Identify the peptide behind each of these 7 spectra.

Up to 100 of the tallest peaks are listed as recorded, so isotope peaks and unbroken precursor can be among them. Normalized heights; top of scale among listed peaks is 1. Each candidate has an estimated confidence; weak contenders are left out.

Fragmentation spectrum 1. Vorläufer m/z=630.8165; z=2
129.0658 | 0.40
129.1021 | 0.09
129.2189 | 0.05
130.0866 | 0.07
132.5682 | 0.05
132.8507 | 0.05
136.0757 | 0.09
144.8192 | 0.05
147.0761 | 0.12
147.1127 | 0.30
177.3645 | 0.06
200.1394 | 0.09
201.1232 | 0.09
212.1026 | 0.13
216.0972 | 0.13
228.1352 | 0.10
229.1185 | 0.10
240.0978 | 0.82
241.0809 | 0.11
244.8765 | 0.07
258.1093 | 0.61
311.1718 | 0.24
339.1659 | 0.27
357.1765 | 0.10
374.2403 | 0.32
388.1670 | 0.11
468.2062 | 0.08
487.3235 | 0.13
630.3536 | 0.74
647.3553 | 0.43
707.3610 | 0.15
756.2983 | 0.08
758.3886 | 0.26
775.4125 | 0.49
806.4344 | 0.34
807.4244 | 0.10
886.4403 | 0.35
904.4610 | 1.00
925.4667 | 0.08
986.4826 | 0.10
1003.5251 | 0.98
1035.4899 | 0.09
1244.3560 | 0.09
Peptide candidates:
1) EQVEQC[Carbamidomethyl]LNIK: 0.99
Precursor error: +0.4 ppm | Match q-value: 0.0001 | Residues whose order the peaks leave open: E1-Q2, N8-I9
Peak assignments: y7 = 904.4610, y8 = 1003.5251, b2-H2O = 240.0978, b2 = 258.1093, y6 = 775.4125, y5 = 647.3553, y7-H2O = 886.4403, y3 = 374.2403, y1 = 147.1127, b3-H2O = 339.1659, y6-NH3 = 758.3886, y4 = 487.3235, b2-NH3 = 241.0809, internal C[Carbamidomethyl]LN = 388.1670, b3 = 357.1765, internal VE = 229.1185, internal QV = 228.1352, internal QV-CO = 200.1394, internal VE-CO = 201.1232, y1-H2O = 129.1021, b4-H2O = 468.2062, b6-H2O = 756.2983, y1-NH3 = 130.0866

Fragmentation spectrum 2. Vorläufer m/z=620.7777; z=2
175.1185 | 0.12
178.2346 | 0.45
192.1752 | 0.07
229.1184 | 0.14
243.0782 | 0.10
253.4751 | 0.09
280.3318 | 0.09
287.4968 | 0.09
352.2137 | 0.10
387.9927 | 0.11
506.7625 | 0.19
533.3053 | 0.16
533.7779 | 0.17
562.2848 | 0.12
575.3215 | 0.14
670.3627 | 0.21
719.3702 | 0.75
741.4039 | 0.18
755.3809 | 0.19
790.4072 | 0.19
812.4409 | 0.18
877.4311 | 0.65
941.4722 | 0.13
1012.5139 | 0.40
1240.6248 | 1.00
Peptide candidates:
1) DTM[Oxidation]SAGSATLDR: 0.90
Precursor error: +0.6 ppm | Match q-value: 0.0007 | Residues whose order the peaks leave open: D1-M3, G6-S7, A8-D11
Peak assignments: y7 = 719.3702, y9 = 877.4311, y8 = 790.4072, y5 = 575.3215, y1 = 175.1185

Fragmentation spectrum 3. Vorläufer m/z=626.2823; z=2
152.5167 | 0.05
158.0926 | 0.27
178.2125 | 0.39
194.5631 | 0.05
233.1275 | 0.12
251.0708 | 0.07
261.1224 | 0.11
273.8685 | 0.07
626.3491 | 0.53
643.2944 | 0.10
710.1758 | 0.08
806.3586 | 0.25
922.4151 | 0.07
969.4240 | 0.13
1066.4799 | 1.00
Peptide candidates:
1) NAPYYNMNHK: 0.90
Precursor error: -0.2 ppm | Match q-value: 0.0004 | Residues whose order the peaks leave open: N1-A2, N6-K10
Peak assignments: y8 = 1066.4799, a2 = 158.0926, y6 = 806.3586, y7 = 969.4240, internal PY-CO = 233.1275, internal PY = 261.1224, y5 = 643.2944

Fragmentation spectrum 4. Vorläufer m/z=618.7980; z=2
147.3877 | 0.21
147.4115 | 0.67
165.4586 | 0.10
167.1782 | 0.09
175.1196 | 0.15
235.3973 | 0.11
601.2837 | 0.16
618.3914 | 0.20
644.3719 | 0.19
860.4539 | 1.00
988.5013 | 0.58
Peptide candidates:
1) M[Oxidation]TQTDQEIVR: 0.90
Precursor error: -0.1 ppm | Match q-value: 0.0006 | Residues whose order the peaks leave open: M1-T2, T4-D5, Q6-V9
Peak assignments: y7 = 860.4539, y8 = 988.5013, y5 = 644.3719, y1 = 175.1196

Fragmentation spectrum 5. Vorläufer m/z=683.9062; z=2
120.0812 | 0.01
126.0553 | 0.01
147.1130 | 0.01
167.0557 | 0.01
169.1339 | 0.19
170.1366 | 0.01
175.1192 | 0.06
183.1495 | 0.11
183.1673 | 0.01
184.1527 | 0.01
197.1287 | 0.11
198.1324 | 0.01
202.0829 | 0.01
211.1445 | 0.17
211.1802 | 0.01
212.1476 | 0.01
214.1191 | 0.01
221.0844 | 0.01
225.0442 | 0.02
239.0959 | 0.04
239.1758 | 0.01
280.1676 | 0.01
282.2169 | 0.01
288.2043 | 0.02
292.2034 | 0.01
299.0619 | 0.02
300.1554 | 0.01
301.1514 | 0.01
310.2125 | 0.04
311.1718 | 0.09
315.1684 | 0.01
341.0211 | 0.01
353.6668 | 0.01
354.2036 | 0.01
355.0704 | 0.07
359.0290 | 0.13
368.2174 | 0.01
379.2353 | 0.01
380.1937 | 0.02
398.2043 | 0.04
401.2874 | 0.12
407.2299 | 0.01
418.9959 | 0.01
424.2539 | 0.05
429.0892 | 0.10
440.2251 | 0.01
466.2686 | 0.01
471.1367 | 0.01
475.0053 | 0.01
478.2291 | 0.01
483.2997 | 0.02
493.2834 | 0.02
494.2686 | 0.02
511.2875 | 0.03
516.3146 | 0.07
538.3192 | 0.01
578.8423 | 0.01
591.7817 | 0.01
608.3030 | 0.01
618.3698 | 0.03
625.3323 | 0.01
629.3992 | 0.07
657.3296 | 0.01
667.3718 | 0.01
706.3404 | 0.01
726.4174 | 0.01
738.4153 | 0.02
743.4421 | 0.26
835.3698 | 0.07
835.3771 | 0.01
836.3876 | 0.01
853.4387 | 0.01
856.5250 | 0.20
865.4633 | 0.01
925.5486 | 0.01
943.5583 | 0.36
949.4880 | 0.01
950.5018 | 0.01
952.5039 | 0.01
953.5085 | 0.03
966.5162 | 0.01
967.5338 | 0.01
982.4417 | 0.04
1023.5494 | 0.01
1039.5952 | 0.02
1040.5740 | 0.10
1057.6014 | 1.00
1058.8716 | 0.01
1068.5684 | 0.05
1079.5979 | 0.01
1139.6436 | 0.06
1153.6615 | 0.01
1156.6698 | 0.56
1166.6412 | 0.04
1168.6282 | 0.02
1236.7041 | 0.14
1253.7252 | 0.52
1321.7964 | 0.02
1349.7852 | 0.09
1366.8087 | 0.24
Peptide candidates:
1) LPVNSLNLDLLR: 0.99
Precursor error: -0.1 ppm | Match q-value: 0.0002 | Residues whose order the peaks leave open: none
Peak assignments: y9 = 1057.6014, y10 = 1156.6698, y11 = 1253.7252, y8 = 943.5583, y6 = 743.4421, precursor = 1366.8087, y7 = 856.5250, internal PV-CO = 169.1339, b2 = 211.1445, y11-NH3 = 1236.7041, y3 = 401.2874, internal PV = 197.1287, a2 = 183.1495, y9-NH3 = 1040.5740, internal PVN = 311.1718, y5 = 629.3992, y4 = 516.3146, y1 = 175.1192, y10-NH3 = 1139.6436, b4 = 424.2539, b3 = 310.2125, internal PVNS = 398.2043, b5 = 511.2875, y2 = 288.2043, y9-H2O = 1039.5952, b7 = 738.4153, b3-H2O = 292.2034, y6-NH3 = 726.4174, internal VN = 214.1191, b2 isotope = 212.1476, y8-H2O = 925.5486, internal PVNSLN = 625.3323, internal NS = 202.0829, internal PV-CO isotope = 170.1366, internal NSL = 315.1684, b4-NH3 = 407.2299, a2 isotope = 184.1527, internal VNS = 301.1514, a3 = 282.2169, y10^2 = 578.8423, internal PV isotope = 198.1324

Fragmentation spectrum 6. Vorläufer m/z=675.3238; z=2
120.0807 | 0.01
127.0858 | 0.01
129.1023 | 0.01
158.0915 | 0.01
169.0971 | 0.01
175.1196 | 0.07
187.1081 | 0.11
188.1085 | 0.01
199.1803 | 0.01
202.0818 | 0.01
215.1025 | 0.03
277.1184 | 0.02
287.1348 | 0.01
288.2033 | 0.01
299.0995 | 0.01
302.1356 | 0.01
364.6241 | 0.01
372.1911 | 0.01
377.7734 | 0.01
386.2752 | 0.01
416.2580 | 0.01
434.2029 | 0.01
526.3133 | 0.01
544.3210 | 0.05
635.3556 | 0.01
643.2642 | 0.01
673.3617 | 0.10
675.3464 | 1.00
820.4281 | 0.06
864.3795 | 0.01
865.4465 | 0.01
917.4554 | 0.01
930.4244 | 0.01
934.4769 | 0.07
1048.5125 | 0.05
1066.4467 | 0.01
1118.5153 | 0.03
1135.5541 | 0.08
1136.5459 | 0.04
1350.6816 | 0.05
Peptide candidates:
1) DVSNNFEQQLR: 0.99
Precursor error: -3.0 ppm | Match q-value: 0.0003 | Residues whose order the peaks leave open: D1-V2
Peak assignments: a2 = 187.1081, y5 = 673.3617, y9 = 1135.5541, y1 = 175.1196, y7 = 934.4769, y6 = 820.4281, y8 = 1048.5125, y4 = 544.3210, b2 = 215.1025, y9-NH3 = 1118.5153, internal FE = 277.1184, y3 = 416.2580, immonium F = 120.0807, y7-NH3 = 917.4554, y2 = 288.2033, y4-H2O = 526.3133, b3 = 302.1356, internal SN = 202.0818, y1-NH3 = 158.0915

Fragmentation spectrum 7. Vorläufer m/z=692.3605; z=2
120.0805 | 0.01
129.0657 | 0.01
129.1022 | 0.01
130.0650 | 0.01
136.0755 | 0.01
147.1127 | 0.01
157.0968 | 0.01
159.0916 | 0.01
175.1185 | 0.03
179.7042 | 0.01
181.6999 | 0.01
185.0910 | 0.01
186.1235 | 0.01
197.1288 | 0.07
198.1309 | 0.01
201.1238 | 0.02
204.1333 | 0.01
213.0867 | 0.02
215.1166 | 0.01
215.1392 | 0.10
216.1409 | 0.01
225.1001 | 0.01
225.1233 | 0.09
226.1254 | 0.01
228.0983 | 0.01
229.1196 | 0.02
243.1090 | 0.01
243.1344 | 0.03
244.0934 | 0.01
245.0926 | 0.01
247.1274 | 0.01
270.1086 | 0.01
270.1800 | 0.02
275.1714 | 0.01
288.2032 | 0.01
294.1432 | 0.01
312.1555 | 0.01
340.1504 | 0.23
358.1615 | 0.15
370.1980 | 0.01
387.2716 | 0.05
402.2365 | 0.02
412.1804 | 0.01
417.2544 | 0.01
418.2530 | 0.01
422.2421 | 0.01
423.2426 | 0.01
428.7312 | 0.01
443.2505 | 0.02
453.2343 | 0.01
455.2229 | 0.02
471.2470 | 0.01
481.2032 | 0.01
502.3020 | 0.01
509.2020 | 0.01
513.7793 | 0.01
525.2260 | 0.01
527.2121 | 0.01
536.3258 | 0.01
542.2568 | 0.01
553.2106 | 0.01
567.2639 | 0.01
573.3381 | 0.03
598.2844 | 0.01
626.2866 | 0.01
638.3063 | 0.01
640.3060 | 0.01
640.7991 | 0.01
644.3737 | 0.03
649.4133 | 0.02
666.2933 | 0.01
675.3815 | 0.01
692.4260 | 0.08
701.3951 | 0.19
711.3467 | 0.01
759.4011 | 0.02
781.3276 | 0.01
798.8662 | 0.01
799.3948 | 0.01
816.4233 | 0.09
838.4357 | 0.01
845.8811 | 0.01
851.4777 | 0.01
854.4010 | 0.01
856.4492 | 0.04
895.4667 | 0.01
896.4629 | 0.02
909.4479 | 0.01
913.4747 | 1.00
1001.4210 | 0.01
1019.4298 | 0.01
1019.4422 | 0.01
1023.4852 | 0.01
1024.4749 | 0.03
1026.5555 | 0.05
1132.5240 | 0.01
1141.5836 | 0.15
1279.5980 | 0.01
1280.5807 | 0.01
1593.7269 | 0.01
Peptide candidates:
1) EIDLPDGAADVLR: 0.99
Precursor error: +1.7 ppm | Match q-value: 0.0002 | Residues whose order the peaks leave open: E1-I2
Peak assignments: y9 = 913.4747, b3-H2O = 340.1504, y7 = 701.3951, b3 = 358.1615, y11 = 1141.5836, a2 = 215.1392, y8 = 816.4233, b2-H2O = 225.1233, y3 = 387.2716, y10 = 1026.5555, y5 = 573.3381, y6 = 644.3737, y1 = 175.1185, b2 = 243.1344, internal ID-CO = 201.1238, internal PD = 213.0867, internal ID = 229.1196, a4 = 443.2505, internal PDGAAD = 527.2121, y9-H2O = 895.4667, y4 = 502.3020, internal PDG = 270.1086, y2 = 288.2032, internal GA = 129.0657, b2-H2O isotope = 226.1254, b4 = 471.2470, a2 isotope = 216.1409, y10^2 = 513.7793, internal PDGAA = 412.1804, y8-NH3 = 799.3948, b4-H2O = 453.2343, internal PD-CO = 185.0910, internal DGA = 244.0934

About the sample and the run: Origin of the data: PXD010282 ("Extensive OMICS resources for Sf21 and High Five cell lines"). The study covers Spodoptera frugiperda and Trichoplusia ni. Digestion enzyme: trypsin. Charge deconvolution was applied to those fragments whose charge was readable.